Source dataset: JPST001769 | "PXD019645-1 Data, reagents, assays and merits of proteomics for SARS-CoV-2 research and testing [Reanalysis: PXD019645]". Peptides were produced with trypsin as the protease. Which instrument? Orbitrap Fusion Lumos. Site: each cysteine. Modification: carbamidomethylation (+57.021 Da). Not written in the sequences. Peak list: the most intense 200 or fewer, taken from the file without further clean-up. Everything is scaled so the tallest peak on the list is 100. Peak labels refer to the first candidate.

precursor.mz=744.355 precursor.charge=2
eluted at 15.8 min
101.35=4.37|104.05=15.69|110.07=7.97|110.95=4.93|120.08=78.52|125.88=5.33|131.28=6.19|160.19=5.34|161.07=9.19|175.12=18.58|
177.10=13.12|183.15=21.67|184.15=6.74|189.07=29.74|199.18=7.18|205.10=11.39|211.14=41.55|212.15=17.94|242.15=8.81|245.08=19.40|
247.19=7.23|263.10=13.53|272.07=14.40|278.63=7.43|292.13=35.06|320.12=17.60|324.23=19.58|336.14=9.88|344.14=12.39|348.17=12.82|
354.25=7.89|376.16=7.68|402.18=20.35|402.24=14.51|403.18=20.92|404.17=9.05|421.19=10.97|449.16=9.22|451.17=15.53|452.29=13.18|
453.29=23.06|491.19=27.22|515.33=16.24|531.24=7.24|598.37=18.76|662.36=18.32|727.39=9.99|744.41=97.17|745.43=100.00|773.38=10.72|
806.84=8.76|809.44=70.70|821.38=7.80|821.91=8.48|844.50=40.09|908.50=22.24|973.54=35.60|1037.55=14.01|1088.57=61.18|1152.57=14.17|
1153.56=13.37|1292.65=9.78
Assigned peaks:
175.12  y1 +R
402.24  y3 +NL
515.33  y4 +I
662.36  y5 +M(+15.99)
809.44  y6 +F
908.50  y7 +V
1037.55  y8 +E
1152.57  y9 +D
189.07  b2 +MG
336.14  b3 +F
451.17  b4 +D
598.37  y5-CH4SO
745.43  y6-CH4SO
844.50  y7-CH4SO
973.54  y8-CH4SO
1088.57  y9-CH4SO
161.07  a2
320.12  int. GFD
344.14  int. DEV
104.05  M immonium
120.08  F immonium
Peptide call: MGFDEVFM(+15.99)INLR
Match confidence: 0.99
Modified residues: oxidation on M8; Formula: C66H102N16O19S2; Intensity explained: 51%; Bonds covered: 9 of 11; Measured neutral mass: 1486.695 Da; Residues the ladder does not order: M1-G2, N10-L11